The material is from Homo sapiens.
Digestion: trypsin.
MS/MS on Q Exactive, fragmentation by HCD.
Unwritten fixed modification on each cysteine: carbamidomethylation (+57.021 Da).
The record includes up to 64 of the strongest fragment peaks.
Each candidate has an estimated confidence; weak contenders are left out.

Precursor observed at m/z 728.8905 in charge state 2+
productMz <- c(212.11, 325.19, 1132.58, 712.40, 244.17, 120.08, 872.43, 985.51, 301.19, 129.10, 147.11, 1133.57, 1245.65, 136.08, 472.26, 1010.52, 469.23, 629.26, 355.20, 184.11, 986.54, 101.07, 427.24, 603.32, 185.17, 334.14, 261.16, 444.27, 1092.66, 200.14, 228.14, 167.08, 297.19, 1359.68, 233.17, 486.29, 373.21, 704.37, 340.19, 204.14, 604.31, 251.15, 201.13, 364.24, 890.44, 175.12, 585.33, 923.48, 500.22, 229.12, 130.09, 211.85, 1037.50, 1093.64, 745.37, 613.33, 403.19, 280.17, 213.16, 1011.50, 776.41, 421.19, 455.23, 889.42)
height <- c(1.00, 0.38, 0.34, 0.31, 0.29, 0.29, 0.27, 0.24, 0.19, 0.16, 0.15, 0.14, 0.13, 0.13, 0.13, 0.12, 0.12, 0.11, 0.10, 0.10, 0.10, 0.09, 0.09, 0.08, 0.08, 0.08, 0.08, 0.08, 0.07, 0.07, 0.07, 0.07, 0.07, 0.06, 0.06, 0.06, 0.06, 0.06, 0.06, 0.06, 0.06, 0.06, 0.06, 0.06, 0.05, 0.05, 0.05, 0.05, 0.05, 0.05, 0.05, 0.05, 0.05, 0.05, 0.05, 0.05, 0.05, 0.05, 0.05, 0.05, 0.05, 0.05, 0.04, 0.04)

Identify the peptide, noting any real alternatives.
PNIFLCPEIEPK [high]

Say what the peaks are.
Imm-F (120.08), y1-H2O (129.10), y1-NH3 (130.09), y1 (147.11), a2 (184.11), internal NI-CO (200.14), b2 (212.11), internal NI (228.14), internal IF-CO (233.17), y2 (244.17), internal IF (261.16), a3 (297.19), b3 (325.19), internal PEI (340.19), y3-H2O (355.20), y3 (373.21), internal FLC (421.19), a4 (444.27), b4-NH3 (455.23), b4 (472.26), y4 (486.29), internal LCPE (500.22), b5 (585.33), y6 (712.40), b6 (745.37), y7 (872.43), y8 (985.51), y9 (1132.58), y10 (1245.65), y11 (1359.68)

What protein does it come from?
SWI/SNF complex subunit SMARCC2 (SMARCC2, Q8TAQ2), residues 140 to 151.